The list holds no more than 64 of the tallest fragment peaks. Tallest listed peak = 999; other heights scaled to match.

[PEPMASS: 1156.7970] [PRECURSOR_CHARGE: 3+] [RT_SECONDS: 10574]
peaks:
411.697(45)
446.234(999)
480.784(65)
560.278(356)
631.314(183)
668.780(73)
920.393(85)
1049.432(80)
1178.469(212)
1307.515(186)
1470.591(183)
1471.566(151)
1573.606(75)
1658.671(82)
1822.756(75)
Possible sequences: {"VDTC(+57.02)AAEFATDTAYMYSTYEEEC(+57.02)EANPSSR": "highly likely, 90%"}
Modifications: carbamidomethylation on C4 and carbamidomethylation on C23; Elemental formula: C144H210N36O58S3; Precursor error: -1.7 ppm; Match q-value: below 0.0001; Protein: Carbamoyl phosphate synthase large chain (carB, P38100); Position in protein: 529-558; Protein's organism: Pseudomonas aeruginosa; Measured neutral mass: 3467.369 Da; Residues whose order the peaks leave open: V1-Y16, S17-T18, C23-E24, P27-R30
Labelled peaks: 446.234 y4 | 560.278 y5 | 631.314 y6 | 920.393 y8 | 1049.432 y9 | 1178.469 y10 | 1307.515 y11 | 1470.591 y12 | 1658.671 y14

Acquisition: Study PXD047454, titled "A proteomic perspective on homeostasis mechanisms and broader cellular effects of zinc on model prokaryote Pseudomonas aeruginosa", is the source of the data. Biological source: Pseudomonas aeruginosa PAO1. Recorded for this sample: material: cells; medium: M9 minimal medium; time: 16 h (mid-log phase). Digestion protease: trypsin. For these measurements the instrument was Q Exactive.